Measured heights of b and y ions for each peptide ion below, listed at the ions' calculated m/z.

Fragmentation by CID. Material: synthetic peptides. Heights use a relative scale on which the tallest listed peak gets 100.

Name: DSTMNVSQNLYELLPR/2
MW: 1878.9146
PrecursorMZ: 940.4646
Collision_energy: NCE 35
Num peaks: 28
272.172 26 y2
385.256 33 y3
435.154 4 b4
498.340 12 y4
509.290 4 y8^2
549.197 8 b5
573.319 14 y9^2
627.382 34 y5
648.266 9 b6
666.370 15 y11^2
723.391 12 y12^2
735.298 4 b7
788.911 13 y13^2
790.446 30 y6
839.435 8 y14^2
863.356 7 b8
882.951 8 y15^2
903.530 27 y7
977.399 4 b9
1017.573 12 y8
1090.483 24 b10
1232.663 100 y10
1253.547 10 b11
1331.732 20 y11
1382.589 24 b12
1445.775 18 y12
1495.673 26 b13
1608.757 81 b14

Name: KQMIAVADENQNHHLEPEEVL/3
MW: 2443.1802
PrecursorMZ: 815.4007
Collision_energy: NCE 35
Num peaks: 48
231.170 1 y2
251.146 1 b4^2
257.161 1 b2
286.665 1 b5^2
336.199 1 b6^2
360.213 1 y3
388.201 1 b3
429.231 1 b8^2
483.251 1 y8^2
489.255 1 y4
501.285 1 b4
550.774 1 b10^2
572.323 2 b5
586.308 20 y5
614.803 1 b11^2
671.391 2 b6
715.351 3 y6
729.852 7 y12^2
742.428 2 b7
794.374 5 y13^2
808.884 1 b14^2
828.435 1 y7
851.887 2 y14^2
857.455 8 b8
865.426 13 b15^2
887.406 1 y15^2
929.947 100 b16^2
936.940 1 y16^2
965.494 1 y8
972.458 5 y17^2
978.473 2 b17^2
986.498 2 b9
1029.000 6 y18^2
1042.995 12 b18^2
1094.521 8 y19^2
1102.553 1 y9
1107.516 30 b19^2
1157.050 7 b20^2
1158.550 13 y20^2
1216.596 1 y10
1228.599 1 b11
1342.642 1 b12
1344.654 1 y11
1458.697 1 y12
1479.701 1 b13
1587.740 1 y13
1702.767 1 y14
1773.804 1 y15

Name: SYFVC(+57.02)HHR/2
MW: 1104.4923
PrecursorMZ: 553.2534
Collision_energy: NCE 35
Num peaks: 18
175.119 9 y1
251.103 19 b2
305.137 6 y4^2
312.178 28 y2
354.672 8 y5^2
398.171 34 b3
428.206 100 y6^2
449.237 31 y3
466.198 1 b7^2
497.239 7 b4
509.737 13 y7^2
609.267 69 y4
657.270 3 b5
708.336 47 y5
794.329 18 b6
855.404 37 y6
931.388 19 b7
1018.468 1 y7

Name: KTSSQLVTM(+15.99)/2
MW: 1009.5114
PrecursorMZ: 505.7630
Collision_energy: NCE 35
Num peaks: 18
166.053 15 y1
230.150 2 b2
267.101 80 y2
317.182 2 b3
323.182 1 b6^2
366.169 16 y3
372.716 1 b7^2
404.214 2 b4
423.240 2 b8^2
479.253 15 y4
532.273 9 b5
607.312 3 y5
645.357 21 b6
694.344 2 y6
744.425 100 b7
781.376 2 y7
845.473 27 b8
882.424 1 y8

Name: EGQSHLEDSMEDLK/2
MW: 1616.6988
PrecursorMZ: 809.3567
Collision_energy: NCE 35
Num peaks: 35
260.197 31 y2
315.130 3 b3
375.224 15 y3
391.177 1 b7^2
402.162 1 b4
419.187 1 y7^2
448.691 1 b8^2
492.207 1 b9^2
504.266 10 y4
539.221 17 b5
540.250 5 y9^2
557.727 1 b10^2
608.779 28 y10^2
622.248 2 b11^2
635.307 15 y5
652.295 64 y11^2
652.305 64 b6
679.762 15 b12^2
716.325 8 y12^2
722.339 100 y6
736.304 7 b13^2
781.348 25 b7
837.366 41 y7
896.374 54 b8
966.408 86 y8
983.406 6 b9
1079.493 90 y9
1114.447 9 b10
1216.551 30 y10
1243.490 16 b11
1303.583 22 y11
1358.516 71 b12
1431.642 1 y12
1471.601 25 b13
1488.663 1 y13

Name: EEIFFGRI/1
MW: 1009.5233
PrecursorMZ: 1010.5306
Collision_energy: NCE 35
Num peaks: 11
288.203 1 y2
345.224 2 y3
372.177 3 b3
492.293 3 y4
519.245 4 b4
639.361 23 y5
666.313 2 b5
723.335 1 b6
752.445 100 y6
879.436 60 b7
881.488 44 y7

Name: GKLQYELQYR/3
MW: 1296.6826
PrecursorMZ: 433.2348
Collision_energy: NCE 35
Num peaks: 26
175.119 5 y1
186.124 15 b2
214.137 1 b4^2
233.624 10 y3^2
290.166 36 y4^2
295.668 5 b5^2
299.208 8 b3
338.182 57 y2
354.687 9 y5^2
360.190 42 b6^2
416.732 49 b7^2
436.219 1 y6^2
466.241 100 y3
480.761 24 b8^2
500.248 9 y7^2
556.790 12 y8^2
562.293 12 b9^2
579.325 82 y4
590.330 18 b5
708.367 9 y5
719.372 29 b6
832.456 6 b7
871.431 2 y6
960.515 1 b8
999.489 1 y7
1112.573 1 y8

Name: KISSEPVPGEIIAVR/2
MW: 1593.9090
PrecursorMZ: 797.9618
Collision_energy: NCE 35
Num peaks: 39
242.186 1 b2
274.187 1 y2
329.218 2 b3
345.224 1 y3
371.211 1 b7^2
379.232 1 y7^2
416.250 1 b4
427.758 2 y8^2
448.248 1 b9^2
458.309 2 y4
477.293 1 y9^2
525.819 1 y10^2
545.293 17 b5
569.311 1 b11^2
571.393 5 y5
590.340 1 y11^2
633.856 1 y12^2
642.346 1 b6
661.372 1 b13^2
677.372 1 y13^2
700.435 1 y6
710.906 1 b14^2
733.914 3 y14^2
741.414 16 b7
757.457 2 y7
838.467 1 b8
854.509 46 y8
895.488 1 b9
953.578 3 y9
1024.531 4 b10
1050.631 100 y10
1137.615 1 b11
1179.673 6 y11
1250.699 2 b12
1266.705 7 y12
1321.736 1 b13
1353.737 19 y13
1420.805 3 b14
1466.821 3 y14